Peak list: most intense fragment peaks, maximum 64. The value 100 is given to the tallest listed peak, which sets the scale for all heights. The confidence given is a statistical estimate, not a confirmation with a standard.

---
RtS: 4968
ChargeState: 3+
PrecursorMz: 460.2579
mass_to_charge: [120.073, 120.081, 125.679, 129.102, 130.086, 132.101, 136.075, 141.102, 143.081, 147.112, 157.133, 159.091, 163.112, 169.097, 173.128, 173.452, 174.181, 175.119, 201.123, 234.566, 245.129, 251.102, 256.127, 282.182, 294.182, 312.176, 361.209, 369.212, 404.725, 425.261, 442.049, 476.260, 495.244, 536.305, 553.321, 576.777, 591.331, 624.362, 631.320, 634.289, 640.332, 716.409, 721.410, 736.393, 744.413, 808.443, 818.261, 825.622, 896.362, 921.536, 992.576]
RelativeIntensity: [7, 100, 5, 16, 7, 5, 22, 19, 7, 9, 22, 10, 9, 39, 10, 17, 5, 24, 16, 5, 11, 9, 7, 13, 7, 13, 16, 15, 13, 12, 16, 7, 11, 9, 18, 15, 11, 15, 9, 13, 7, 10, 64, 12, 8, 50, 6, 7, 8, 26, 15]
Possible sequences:
- AAFPALSPAQLHR [confident, 99%]
Modifications: none
Formula: C63H99N19O16
Theoretical neutral mass: 1377.7517 Da
Explained intensity: 64%
Bond coverage: 10 of 12
From protein: Ras-associating and dilute domain-containing protein (RADIL, Q96JH8)
Position in protein: 721-733
Taxon: Homo sapiens
Order taken from the database: F3-P4
What each peak is:
- 120.081: imm. F
- 141.102: internal PA-CO
- 143.081: b2+
- 169.097: internal PA
- 173.128: internal LS-CO
- 175.119: y1+
- 201.123: internal LS
- 245.129: internal FP
- 256.127: internal SPA
- 282.182: internal PAL
- 312.176: y2+
- 361.209: y6++
- 369.212: internal PALS
- 404.725: y7++
- 425.261: y3+
- 536.305: y10-H2O++
- 553.321: y4+
- 624.362: y5+
- 721.410: y6+
- 808.443: y7+
- 921.536: y8+
- 992.576: y9+

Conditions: Material from Homo sapiens was analysed. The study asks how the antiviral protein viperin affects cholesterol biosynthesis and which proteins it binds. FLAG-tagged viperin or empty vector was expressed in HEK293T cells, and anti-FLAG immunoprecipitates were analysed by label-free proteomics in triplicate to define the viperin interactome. Enzymatic digestion was performed using trypsin. Fragmentation: HCD; instrument: Orbitrap Fusion.